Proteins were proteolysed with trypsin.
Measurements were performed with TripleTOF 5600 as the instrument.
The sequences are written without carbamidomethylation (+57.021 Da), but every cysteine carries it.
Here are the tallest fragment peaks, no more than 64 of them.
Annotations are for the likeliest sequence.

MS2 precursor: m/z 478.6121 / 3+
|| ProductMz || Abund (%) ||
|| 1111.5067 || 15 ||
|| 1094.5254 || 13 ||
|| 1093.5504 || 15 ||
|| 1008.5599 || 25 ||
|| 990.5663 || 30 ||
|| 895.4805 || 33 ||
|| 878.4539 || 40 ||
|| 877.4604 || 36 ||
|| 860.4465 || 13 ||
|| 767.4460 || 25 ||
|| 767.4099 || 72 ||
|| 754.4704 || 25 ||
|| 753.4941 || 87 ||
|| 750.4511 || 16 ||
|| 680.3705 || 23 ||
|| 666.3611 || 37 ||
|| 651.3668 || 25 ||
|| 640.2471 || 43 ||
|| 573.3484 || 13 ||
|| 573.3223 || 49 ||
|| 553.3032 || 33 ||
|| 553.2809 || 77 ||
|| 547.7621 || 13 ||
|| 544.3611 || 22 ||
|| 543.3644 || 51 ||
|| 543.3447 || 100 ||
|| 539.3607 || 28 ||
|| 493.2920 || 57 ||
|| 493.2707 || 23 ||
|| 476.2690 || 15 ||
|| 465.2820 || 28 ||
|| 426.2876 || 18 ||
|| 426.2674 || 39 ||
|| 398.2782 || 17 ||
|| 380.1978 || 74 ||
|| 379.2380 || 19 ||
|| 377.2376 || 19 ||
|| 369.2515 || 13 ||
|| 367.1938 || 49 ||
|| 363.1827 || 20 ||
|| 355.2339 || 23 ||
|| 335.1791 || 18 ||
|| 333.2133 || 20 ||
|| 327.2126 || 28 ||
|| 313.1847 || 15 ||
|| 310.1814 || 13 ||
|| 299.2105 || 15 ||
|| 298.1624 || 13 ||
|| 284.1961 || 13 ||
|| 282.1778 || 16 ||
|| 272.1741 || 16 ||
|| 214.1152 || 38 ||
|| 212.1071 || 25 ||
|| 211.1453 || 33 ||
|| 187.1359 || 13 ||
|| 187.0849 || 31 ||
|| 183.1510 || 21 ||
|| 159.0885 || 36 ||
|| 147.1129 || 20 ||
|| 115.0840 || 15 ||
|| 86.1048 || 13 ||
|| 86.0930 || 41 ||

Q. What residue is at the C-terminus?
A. The residue is lysine (K).

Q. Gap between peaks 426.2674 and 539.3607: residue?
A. A difference of 113.0933 is observed; it matches leucine or isoleucine (L/I), residue mass 113.0841.

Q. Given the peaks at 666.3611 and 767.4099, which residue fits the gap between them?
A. The residue mass of threonine (T) is 101.0477, which matches the gap of 101.0488.

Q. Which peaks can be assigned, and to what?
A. 553.2809: y4+, 767.4099: y6+, 367.1938: y3+, 878.4539: y7-NH3+, 426.2674: b5+, 214.1152: b3+, 666.3611: y5+, 877.4604: y7-H2O+, 895.4805: y7+, 539.3607: b6+, 1008.5599: y8+, 355.2339: internal-AALV, 147.1129: y1+, 398.2782: a5+, 750.4511: b8-H2O+, 310.1814: y2+, 284.1961: internal-ALV

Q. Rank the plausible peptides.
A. AAALVLQTIWGYK 0.99